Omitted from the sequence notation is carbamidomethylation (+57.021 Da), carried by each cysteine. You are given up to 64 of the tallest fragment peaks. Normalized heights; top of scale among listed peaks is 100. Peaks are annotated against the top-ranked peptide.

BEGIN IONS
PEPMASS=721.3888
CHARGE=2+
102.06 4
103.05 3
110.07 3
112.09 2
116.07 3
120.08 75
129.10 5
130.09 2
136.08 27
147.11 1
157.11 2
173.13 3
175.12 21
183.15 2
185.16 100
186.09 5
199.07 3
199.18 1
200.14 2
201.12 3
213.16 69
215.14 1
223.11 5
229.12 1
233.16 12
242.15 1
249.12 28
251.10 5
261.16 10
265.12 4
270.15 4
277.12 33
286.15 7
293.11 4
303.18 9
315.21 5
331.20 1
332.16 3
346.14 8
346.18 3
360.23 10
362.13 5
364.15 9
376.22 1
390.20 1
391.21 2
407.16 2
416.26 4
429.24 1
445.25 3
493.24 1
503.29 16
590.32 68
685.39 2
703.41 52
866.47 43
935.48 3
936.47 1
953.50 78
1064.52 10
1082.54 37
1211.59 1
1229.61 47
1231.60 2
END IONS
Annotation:
| m/z | ion |
|---|---|
| 102.06 | imm(E) |
| 112.09 | imm(R-NH3) |
| 120.08 | imm(F) |
| 136.08 | imm(Y) |
| 157.11 | y1-H2O |
| 173.13 | internal LS-CO |
| 175.12 | y1 |
| 185.16 | a2 |
| 201.12 | internal LS |
| 213.16 | b2 |
| 223.11 | internal SY-CO |
| 233.16 | internal LF-CO |
| 242.15 | internal LQ |
| 249.12 | internal FE-CO |
| 251.10 | internal SY |
| 261.16 | internal LF |
| 277.12 | internal FE |
| 286.15 | y2-NH3 |
| 303.18 | y2 |
| 346.14 | internal FES-H2O |
| 360.23 | b3 |
| 364.15 | internal FES |
| 390.20 | internal LFE |
| 416.26 | y3 |
| 503.29 | y4 |
| 590.32 | y5 |
| 685.39 | y6-H2O |
| 703.41 | y6 |
| 866.47 | y7 |
| 935.48 | y8-H2O |
| 953.50 | y8 |
| 1082.54 | y9 |
| 1211.59 | y10-H2O |
| 1229.61 | y10 |
Best match: VLFESYLSSLQR
Confidence: 99%
Runners-up: none
Molecular formula: C66H104N16O20; Calculated monoisotopic mass: 1440.7613 Da; Precursor error: +1.2 ppm; Intensity explained: 90%; Cleavages seen: 10 of 11; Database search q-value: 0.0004; From protein: Alpha-1,6-mannosyltransferase (DASC09_002590, A0AAV5QDX9); Neutral mass: 1440.763 Da; Order not shown by the fragments: V1-L2

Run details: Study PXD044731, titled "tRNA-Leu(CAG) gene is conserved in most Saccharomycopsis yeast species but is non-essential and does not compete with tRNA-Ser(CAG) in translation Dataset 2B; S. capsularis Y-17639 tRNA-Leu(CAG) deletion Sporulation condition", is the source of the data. Source species: Saccharomycopsis capsularis. The study asks whether the conserved tRNA-Leu(CAG) gene in Saccharomycopsis yeasts, which translate CUG as serine, contributes to translation, particularly during sporulation. This dataset covers a tRNA-Leu(CAG) deletion strain of S. capsularis grown under sporulation conditions, analysed by shotgun proteomics to check how CUG codons are translated. Sample conditions: strain: NRRL Y-17639; genotype: tRNA-Leu(CAG) deletion; material: cells; treatment: sporulation condition; medium: YM agar; time: 24 days at 25 °C. Digestion protease: trypsin. Tandem mass spectra were obtained on Q Exactive. Charge deconvolution was applied to those fragments whose charge was readable.